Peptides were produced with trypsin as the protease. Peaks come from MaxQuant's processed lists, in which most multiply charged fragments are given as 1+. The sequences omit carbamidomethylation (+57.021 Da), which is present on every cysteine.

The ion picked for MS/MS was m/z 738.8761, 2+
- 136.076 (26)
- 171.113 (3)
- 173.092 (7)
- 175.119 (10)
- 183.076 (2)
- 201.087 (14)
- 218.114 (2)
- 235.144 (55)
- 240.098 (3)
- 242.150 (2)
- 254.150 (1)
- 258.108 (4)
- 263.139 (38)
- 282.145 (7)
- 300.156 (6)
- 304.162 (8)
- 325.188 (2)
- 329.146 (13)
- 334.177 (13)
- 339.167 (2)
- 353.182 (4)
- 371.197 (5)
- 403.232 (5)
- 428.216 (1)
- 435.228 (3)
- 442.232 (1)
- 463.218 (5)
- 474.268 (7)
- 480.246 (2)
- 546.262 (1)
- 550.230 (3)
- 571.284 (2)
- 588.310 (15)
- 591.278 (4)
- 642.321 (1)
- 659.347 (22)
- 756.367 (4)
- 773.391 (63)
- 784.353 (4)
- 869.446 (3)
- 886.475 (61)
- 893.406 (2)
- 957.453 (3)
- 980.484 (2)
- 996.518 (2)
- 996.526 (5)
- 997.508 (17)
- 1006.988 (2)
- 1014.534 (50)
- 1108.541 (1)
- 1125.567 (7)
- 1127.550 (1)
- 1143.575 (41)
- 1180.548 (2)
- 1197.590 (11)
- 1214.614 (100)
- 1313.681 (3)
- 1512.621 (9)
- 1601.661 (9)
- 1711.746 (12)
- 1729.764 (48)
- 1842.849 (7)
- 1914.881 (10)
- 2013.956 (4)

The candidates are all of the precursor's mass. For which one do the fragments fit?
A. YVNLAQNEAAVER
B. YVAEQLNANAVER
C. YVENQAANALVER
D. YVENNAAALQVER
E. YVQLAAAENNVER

YVAEQLNANAVER, listed as B. b and y ions matched in the spectrum: 7 for A, 16 for B, 6 for C, 6 for D and 6 for E.

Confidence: almost certain
Assigned peaks:
136.076: Imm-Y
171.113: int VA
173.092: int AE-CO
175.119: y1
183.076: int AE-H2O
201.087: int AE
235.144: a2
240.098: int EQ-H2O
242.150: int QL
258.108: int EQ
263.139: b2
282.145: int VAE-H2O
300.156: int VAE
304.162: y2
329.146: int AEQ
334.177: b3
403.232: y3
428.216: int VAEQ
435.228: y8-NH3^2+
442.232: int AEQL
463.218: b4
474.268: y4
571.284: y5-NH3
588.310: y5
591.278: b5
642.321: y6-NH3
659.347: y6
756.367: y7-NH3
773.391: y7
869.446: y8-NH3
886.475: y8
996.518: y9-H2O
997.508: y9-NH3
1014.534: y9
1125.567: y10-H2O
1143.575: y10
1197.590: y11-NH3
1214.614: y11
1313.681: y12